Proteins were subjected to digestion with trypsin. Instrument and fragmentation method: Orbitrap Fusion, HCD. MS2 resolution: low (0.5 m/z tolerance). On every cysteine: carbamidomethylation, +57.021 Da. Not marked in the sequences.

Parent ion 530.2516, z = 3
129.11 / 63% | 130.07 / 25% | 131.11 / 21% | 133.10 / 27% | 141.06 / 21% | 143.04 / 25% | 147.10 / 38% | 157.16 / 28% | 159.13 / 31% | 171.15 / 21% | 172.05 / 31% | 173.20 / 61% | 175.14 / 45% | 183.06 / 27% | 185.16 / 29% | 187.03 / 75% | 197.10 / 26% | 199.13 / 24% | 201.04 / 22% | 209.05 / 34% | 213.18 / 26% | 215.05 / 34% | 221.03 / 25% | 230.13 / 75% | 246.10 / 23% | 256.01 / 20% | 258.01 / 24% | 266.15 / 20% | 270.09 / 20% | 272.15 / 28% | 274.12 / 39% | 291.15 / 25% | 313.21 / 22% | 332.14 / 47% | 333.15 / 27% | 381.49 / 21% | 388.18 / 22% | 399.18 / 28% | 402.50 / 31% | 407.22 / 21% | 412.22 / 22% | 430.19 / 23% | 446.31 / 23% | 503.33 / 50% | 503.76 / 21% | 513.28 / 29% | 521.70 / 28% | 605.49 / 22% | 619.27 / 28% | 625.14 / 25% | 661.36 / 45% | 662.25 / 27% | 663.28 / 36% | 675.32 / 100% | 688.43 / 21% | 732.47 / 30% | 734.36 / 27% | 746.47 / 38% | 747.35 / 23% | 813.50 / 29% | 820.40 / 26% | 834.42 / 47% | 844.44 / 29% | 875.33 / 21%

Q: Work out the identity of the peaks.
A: 175.14 y1 | 246.10 y2 | 446.31 y4 | 503.33 y5 | 661.36 y7 | 732.47 y8 | 209.05 b2 | 266.15 b3 | 313.21 b7++ | 157.16 y1-H2O

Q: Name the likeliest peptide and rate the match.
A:
- AHGSANSMTAGTGLSAR (confident)

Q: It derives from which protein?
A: HTH cro/C1-type domain-containing protein (AB1Y20_005775, A0AB34J0D0), residues 42 to 58.

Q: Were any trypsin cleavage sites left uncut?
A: It has none.

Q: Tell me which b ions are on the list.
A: b2, b3 and b7.

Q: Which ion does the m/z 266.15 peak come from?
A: At m/z 266.15: b3, corresponding to the first 3 residues (AHG), charge 1+.